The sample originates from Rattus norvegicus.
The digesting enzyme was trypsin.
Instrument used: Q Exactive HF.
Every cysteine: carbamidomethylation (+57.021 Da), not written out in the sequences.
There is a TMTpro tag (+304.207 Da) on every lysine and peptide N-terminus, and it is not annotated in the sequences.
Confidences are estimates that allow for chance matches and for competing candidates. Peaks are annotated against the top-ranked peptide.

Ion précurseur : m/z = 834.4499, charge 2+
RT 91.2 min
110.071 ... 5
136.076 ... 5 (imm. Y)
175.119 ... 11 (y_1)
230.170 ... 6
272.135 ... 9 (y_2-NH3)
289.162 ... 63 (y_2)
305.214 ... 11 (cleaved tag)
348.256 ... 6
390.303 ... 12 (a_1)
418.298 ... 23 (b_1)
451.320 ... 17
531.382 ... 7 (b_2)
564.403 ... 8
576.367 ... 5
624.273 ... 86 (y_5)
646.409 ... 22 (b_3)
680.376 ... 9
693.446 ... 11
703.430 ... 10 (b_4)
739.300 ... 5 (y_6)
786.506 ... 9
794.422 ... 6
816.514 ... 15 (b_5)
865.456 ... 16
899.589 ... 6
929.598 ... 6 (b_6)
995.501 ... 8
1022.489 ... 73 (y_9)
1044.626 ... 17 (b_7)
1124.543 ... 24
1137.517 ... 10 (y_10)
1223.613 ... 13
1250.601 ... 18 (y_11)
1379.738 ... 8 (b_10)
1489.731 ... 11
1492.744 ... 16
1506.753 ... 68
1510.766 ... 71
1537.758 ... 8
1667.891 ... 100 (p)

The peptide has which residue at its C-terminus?
R = arginine.

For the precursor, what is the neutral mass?
The calculation (m/z − 1.00728) × 2 returns 1666.885 Da.

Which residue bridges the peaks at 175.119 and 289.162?
The peaks are 114.043 apart, matching asparagine (N) with residue mass 114.043.

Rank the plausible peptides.
  ILDGLLDGYDNR: 0.99

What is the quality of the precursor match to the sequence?
By calculation the m/z is 834.4498, which means an error of +0.1 ppm.

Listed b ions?
b1, b2, b3, b4, b5, b6, b7 and b10.

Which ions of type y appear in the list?
y1, y2, y5, y6, y9, y10 and y11.

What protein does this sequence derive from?
Gamma-aminobutyric acid receptor subunit alpha-5 (Gabra5, P19969), residues 52 to 63.